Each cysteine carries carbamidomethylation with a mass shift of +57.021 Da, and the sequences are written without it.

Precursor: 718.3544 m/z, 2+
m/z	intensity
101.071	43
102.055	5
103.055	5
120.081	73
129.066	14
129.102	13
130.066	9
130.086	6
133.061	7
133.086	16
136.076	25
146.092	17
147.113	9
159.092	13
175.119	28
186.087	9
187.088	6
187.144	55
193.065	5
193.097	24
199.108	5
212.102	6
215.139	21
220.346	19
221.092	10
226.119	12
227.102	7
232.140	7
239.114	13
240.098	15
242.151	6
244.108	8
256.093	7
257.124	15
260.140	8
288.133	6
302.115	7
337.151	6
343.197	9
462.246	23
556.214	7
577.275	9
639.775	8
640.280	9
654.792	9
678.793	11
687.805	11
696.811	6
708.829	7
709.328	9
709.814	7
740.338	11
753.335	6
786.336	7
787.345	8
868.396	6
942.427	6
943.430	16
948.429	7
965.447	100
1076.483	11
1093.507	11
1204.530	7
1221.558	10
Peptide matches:
  TLQQPQYDWTR (0.99)
Mods: none
Elemental formula: C64H94N18O20
Mass error: +3.5 ppm
Backbone bonds with an ion: 8 of 10
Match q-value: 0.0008
Source protein: NEDD8-activating enzyme E1 regulatory subunit (ULA1, Q12059)
Taxon: Saccharomyces cerevisiae
Neutral mass: 1434.694 Da
Order not shown by the fragments: T1-L2, W9-T10
Peak identities: y1 (175.119); y3 (462.246); y4 (577.275); y5 (740.338); y6 (868.396); y7 (965.447); y8 (1093.507); y9 (1221.558); b2 (215.139); b3 (343.197); y7-NH3 (948.429); y8-NH3 (1076.483); y9-NH3 (1204.530); a2 (187.144); Imm-Q (101.071); Imm-Y (136.076); Imm-W (159.092)

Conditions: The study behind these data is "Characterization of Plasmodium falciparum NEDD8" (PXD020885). Origin (species): Saccharomyces cerevisiae. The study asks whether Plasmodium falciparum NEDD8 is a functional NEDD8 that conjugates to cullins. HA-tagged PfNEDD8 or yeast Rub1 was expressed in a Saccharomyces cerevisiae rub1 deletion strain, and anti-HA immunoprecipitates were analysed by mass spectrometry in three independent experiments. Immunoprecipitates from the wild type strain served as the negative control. The sample: strain: BY4741; material: anti-HA immunoprecipitate of cell lysate; genotype: rub1 deletion expressing HA-tagged yeast Rub1; treatment: anti-HA immunoprecipitation; medium: YPD; extract: in-gel tryptic digest. Protease used: trypsin. Mass spectrometer: Q Exactive HF. Fragmentation method: HCD.